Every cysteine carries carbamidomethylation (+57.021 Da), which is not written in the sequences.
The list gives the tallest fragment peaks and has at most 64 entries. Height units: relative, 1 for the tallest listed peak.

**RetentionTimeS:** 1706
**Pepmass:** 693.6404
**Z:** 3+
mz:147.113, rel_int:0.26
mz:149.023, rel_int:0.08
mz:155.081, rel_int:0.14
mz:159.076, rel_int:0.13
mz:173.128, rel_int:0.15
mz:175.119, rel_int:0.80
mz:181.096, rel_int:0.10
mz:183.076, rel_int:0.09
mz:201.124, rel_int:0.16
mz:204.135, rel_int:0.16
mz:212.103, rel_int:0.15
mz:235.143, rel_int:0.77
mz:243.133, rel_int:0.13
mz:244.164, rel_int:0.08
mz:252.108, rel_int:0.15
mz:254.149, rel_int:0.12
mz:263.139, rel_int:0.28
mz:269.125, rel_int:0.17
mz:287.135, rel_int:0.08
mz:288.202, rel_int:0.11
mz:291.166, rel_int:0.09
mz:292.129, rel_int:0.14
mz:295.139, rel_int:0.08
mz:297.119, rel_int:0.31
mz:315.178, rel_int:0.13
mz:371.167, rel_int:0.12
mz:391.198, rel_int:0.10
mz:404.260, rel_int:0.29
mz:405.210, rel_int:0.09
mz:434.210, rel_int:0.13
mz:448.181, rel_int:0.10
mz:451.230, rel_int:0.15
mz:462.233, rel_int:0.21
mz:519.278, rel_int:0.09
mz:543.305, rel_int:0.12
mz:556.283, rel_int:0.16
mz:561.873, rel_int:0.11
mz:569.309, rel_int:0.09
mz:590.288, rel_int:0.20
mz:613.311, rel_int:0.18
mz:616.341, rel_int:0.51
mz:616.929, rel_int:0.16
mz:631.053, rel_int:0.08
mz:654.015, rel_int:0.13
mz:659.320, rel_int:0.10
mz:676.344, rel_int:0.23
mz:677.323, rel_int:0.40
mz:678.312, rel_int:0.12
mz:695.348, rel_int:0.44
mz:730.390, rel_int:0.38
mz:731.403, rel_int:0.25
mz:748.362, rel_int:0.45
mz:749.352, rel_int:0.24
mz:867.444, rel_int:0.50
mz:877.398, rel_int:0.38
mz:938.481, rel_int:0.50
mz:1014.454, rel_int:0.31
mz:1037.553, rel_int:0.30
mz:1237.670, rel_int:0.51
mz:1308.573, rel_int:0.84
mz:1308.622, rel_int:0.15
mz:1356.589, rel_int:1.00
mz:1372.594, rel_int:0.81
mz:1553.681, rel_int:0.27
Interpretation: VYQAGGM[+15.9949]PGGMHEASGAGGGSGK [about even]; else VYQAGGMPGGM[+15.9949]HEASGAGGGSGK [about even]
Annotated peaks for the leading candidate:
147.113 y1
204.135 y2
291.166 y3
405.210 y5
590.288 y8
677.323 y9
748.362 y10
1014.454 y12
1356.589 y16
263.139 b2
391.198 b3
462.233 b4
877.398 b9
287.135 y8-NH3^2+
659.320 y9-H2O
1553.681 y19-CH4SO
235.143 a2
212.103 internal PGG

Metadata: organism=Schistosoma mansoni. Sample conditions: material: male posterior third (back end); time: adult, 45 days after mouse infection; sex: male. For digestion, trypsin was used.